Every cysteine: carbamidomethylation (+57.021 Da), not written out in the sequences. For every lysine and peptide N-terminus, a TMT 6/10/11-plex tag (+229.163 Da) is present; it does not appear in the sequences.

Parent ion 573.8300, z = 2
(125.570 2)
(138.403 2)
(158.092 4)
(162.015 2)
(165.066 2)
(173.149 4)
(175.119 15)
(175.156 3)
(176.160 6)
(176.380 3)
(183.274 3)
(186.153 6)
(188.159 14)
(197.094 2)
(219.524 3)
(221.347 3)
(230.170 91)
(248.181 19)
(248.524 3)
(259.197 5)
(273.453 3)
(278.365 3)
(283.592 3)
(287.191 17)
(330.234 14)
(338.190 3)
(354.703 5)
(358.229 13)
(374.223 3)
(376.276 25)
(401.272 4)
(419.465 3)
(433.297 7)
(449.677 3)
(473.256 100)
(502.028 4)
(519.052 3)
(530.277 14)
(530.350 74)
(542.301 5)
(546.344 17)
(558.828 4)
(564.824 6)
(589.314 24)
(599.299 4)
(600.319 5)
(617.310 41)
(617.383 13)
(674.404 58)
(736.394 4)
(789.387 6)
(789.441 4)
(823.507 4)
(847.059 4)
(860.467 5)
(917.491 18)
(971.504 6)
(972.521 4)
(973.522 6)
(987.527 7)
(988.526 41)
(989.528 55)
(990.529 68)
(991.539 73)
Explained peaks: 376.276: y1+ | 433.297: y2+ | 530.350: y3+ | 617.383: y4+ | 674.404: y5+ | 860.467: y7+ | 287.191: b1+ | 358.229: b2+ | 473.256: b3+ | 530.277: b4+ | 617.310: b5+ | 599.299: b5-H2O+ | 259.197: a1+ | 330.234: a2+ | 589.314: a5+ | 564.824: parent-H2O++ | 230.170: tag ion
Sequences that fit:
1) GADGSPGK 99%
Modified residues: only the fixed ones; Monoisotopic mass: 1145.6446 Da; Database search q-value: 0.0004; From protein: Collagen alpha-1(I) chain (COL1A1, P02452); Residues: 752-759; Stretches of unproven order: none

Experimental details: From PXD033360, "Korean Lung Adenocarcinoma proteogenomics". This one is from Homo sapiens. Sample conditions: material: lung tissue; clinical group: never-smoker lung adenocarcinoma without EGFR or ALK alteration; extract: tryptic peptides, high-pH reversed-phase fraction, global proteome; fraction: 8. Proteolysis: trypsin. How were the spectra acquired? On Q Exactive, using HCD.